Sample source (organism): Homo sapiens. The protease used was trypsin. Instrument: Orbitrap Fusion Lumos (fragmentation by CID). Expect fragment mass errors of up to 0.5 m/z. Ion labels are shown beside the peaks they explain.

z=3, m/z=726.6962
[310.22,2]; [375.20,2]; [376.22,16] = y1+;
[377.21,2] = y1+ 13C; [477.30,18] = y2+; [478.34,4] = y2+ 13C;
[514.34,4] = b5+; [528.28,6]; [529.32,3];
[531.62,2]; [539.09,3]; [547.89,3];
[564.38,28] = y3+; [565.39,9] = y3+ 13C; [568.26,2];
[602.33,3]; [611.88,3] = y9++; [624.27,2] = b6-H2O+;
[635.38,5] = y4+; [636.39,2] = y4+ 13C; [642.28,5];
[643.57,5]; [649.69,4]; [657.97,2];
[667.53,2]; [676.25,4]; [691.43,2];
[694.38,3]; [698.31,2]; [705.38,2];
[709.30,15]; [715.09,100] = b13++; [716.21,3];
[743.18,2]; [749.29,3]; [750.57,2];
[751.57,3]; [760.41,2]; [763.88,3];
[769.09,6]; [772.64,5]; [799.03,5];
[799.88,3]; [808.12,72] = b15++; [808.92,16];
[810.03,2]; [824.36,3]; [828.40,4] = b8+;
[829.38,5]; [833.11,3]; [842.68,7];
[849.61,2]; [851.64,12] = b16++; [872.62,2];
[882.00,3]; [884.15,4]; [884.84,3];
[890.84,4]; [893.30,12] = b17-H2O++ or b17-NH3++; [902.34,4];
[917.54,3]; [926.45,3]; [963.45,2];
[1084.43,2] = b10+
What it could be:
- ITIADQGEQQSEENASTK[TMT6plex] (firm)
Error: +0.8 ppm; Intensity explained: 63%; Source protein: DNA-directed RNA polymerase II subunit GRINL1A (POLR2M, P0CAP2); Residues: 199-216; Protein's organism: Homo sapiens; Stretches of unproven order: I1-D5, Q6-E8, S11-E13